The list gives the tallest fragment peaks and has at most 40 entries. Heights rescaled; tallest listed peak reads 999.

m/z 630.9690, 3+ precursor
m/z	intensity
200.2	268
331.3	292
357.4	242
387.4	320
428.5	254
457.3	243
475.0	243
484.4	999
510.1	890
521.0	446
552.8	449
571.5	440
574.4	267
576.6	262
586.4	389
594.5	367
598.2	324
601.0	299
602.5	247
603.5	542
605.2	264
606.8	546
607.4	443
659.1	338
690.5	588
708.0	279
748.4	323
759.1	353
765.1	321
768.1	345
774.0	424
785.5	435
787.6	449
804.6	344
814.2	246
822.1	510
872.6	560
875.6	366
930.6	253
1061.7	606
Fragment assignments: y3 at 357.4; y4 at 428.5; y7 at 787.6; b7 at 748.4; b9++ at 475.0; b11++ at 552.8; b12++ at 603.5; b15++ at 768.1; b9-H2O at 930.6; b12-H2O++ at 594.5; b13-H2O++ at 659.1; b15-H2O++ at 759.1; a6 at 605.2
ID: [+57.0215]-VFSNGADLSGVTEEAPLK - 30%; else VFSNGAD[+57.0215]LSGVTEEAPLK - 5%

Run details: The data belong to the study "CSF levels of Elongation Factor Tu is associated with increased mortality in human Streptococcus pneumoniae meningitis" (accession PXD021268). In terms of species, the sample is from Homo sapiens. Conditions of this sample: material: cerebrospinal fluid; clinical group: pneumococcal meningitis; time: hospital admission, before antibiotics. The enzyme used for digestion was trypsin. Mass spectrometer LTQ Orbitrap, fragmentation CID. MS2 resolution: low (0.5 m/z tolerance).